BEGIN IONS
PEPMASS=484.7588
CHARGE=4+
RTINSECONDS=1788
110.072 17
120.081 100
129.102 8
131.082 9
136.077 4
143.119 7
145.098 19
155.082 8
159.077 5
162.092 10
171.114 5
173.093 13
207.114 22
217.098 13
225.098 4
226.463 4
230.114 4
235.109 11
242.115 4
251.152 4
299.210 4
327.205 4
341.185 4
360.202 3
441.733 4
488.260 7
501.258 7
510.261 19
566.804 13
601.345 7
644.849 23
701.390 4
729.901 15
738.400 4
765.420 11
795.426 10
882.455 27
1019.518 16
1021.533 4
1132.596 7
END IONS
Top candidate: FSATAGLGVIHSGHLQQGR (secure, 99%)
PTMs: none; Elemental formula: C84H134N28O25; Error: -0.7 ppm; Intensity explained: 91%; Bonds covered: 13 of 18; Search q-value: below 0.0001; Order not shown by the fragments: F1-S2, A3-T4, G8-V9, Q17-R19
Annotated peaks: 110.07 = immonium H, 120.08 = immonium F, 131.08 = internal SA-CO, 143.12 = internal GL-CO, 145.10 = internal AT-CO, 155.08 = internal AT-H2O, 159.08 = internal SA, 171.11 = internal GL, 173.09 = internal AT, 207.11 = a2, 217.10 = b2-H2O, 225.10 = internal HS, 230.11 = internal TAG, 235.11 = b2, 251.15 = internal IH, 327.21 = internal GLGV, 360.20 = y3, 441.73 = y8^2, 488.26 = y4, 501.26 = y9-H2O^2, 510.26 = y9^2, 566.80 = y10^2, 601.35 = y5, 644.85 = y12^2, 701.39 = y13^2, 729.90 = y14^2, 738.40 = y6, 765.42 = y15^2, 795.43 = y7, 882.46 = y8, 1019.52 = y9, 1132.60 = y10

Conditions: Digestion: trypsin. Precursor fragmentation: HCD.